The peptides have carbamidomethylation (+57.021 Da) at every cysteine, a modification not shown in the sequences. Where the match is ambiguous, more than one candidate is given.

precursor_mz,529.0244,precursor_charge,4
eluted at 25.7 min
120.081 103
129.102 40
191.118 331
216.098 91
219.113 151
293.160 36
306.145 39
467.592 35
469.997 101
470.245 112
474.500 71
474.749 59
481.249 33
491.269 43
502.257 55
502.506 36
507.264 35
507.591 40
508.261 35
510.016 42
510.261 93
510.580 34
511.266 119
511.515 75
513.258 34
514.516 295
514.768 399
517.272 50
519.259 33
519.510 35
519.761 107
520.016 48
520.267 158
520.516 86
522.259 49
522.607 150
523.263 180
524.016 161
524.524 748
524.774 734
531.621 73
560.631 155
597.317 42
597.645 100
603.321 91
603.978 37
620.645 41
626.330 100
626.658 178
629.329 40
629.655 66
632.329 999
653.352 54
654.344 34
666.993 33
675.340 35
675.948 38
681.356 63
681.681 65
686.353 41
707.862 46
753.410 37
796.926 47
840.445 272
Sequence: AFSQSSSLTQHLRVHTGEK (confidence 0.90)
Modifications: none
Precursor mass error: -1.3 ppm
Share of listed intensity explained: 56%
Bond coverage: 7 of 18
Measured neutral mass: 2112.068 Da
Annotation: [(120.08, "immonium F"), (129.10, "y1-H2O"), (191.12, "a2"), (216.10, "internal-SQ"), (219.11, "b2"), (306.15, "b3"), (474.50, "y17^4+"), (474.75, "y17^4+ 13C"), (511.27, "y18^4+"), (511.52, "y18^4+ 13C"), (524.52, "prec-H2O^4+"), (524.77, "prec-NH3^4+"), (531.62, "y14^3+"), (560.63, "b15^3+"), (603.32, "y16^3+"), (632.33, "y17^3+"), (653.35, "y11^2+"), (681.36, "y18^3+"), (753.41, "y13^2+"), (796.93, "y14^2+"), (840.45, "b15^2+")]

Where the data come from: Recorded for this sample: run type: standard. Tandem mass spectra were obtained by HCD. Sample: chemically synthesised peptides.